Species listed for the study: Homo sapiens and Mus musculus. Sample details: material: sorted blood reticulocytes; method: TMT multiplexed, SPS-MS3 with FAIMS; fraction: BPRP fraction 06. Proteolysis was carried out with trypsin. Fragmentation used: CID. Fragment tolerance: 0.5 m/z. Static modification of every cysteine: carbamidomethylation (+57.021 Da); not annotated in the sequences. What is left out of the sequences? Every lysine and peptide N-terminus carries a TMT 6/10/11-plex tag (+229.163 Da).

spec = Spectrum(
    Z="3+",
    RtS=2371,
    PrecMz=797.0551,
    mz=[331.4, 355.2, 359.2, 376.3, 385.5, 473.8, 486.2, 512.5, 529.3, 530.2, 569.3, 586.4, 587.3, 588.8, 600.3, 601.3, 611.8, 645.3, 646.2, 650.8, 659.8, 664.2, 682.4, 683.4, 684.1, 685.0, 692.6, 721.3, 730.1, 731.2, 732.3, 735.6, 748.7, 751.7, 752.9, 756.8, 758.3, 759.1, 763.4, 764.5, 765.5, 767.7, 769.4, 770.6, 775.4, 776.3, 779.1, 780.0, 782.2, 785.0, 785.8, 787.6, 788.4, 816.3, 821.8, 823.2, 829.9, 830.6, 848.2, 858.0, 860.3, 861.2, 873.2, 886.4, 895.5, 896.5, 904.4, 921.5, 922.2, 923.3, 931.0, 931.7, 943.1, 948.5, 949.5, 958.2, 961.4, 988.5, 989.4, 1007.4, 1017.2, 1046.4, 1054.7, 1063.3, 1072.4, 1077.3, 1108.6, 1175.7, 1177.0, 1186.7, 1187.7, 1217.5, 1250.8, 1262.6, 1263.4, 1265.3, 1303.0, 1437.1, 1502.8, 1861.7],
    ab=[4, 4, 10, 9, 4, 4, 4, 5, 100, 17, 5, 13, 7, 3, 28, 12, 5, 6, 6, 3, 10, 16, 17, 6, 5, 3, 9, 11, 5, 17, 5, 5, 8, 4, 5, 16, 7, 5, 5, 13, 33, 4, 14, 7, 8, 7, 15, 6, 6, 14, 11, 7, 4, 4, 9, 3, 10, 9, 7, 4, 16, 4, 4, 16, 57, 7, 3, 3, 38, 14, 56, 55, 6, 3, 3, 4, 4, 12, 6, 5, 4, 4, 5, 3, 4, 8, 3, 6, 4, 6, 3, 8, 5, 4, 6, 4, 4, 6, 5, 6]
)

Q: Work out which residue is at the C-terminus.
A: Arginine [R].

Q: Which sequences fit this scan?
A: EPLLSSSENGTGGAEMAPADAR (0.99)

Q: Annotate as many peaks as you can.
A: b1 at 359.2, y5 at 529.3, y5 13C at 530.2, b3 at 569.3, y6 at 600.3, y6 13C at 601.3, b4 at 682.4, b4 13C at 683.4, b12-H2O(2+) at 692.6, b13-H2O(2+) or b13-NH3(2+) at 721.3, b13(2+) at 730.1, y7 at 731.2, y7 13C at 732.3, b14-H2O(2+) or b14-NH3(2+) at 756.8, b14(2+) at 765.5, b5 at 769.4, b5 13C at 770.6, b15(2+) at 829.9, y8 at 860.3, y8 13C at 861.2, b16-H2O(2+) at 886.4, b16(2+) at 895.5, b17-H2O(2+) at 922.2, b17(2+) at 931.0, y10 at 988.5, y10 13C at 989.4, b9 at 1186.7, b9 13C at 1187.7

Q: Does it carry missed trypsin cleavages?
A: No.

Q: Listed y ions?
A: y5, y6, y7, y8 and y10.